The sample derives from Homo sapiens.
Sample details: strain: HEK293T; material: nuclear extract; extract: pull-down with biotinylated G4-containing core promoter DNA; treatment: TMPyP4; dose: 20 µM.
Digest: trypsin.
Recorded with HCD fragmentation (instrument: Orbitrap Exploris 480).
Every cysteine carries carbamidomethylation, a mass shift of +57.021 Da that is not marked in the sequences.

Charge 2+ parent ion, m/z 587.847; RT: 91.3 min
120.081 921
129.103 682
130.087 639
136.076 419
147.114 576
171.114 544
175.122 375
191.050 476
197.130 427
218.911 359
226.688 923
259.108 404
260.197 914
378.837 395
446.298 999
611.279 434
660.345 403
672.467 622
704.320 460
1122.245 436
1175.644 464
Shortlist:
#1 LGANM(ox)LISVLK | 99%
Mods: oxidation on M5
Bonds covered: 5 of 10
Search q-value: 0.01
Source protein: Methionyl-tRNA formyltransferase, mitochondrial (MTFMT, Q96DP5)
Taxon: Homo sapiens
Precursor neutral mass: 1173.679 Da
Annotated peaks: 446.298 [y4], 260.197 [y2], 129.103 [y1-H2O], 130.087 [y1-NH3], 672.467 [y6], 147.114 [y1], 171.114 [b2]